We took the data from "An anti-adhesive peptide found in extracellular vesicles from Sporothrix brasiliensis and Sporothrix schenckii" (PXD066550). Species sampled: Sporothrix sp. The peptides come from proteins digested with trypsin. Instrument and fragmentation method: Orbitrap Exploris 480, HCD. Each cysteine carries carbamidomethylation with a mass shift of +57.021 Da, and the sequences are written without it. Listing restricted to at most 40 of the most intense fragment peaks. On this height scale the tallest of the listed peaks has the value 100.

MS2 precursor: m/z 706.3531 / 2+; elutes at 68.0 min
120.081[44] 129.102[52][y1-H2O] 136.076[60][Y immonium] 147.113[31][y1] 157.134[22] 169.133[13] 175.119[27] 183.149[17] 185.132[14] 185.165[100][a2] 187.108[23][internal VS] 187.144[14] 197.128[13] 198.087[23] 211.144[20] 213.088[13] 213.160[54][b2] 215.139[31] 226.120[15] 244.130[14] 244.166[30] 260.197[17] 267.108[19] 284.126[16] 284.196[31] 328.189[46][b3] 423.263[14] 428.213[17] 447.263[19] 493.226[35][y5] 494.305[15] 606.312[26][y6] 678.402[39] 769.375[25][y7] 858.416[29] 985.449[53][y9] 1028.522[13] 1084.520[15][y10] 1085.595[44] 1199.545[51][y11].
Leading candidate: IVDVSEYLGDSSK (99%)
Chemical formula: C61H98N14O24
Theoretical neutral mass: 1410.6878 Da
Error: +2.7 ppm
Measured neutral mass: 1410.692 Da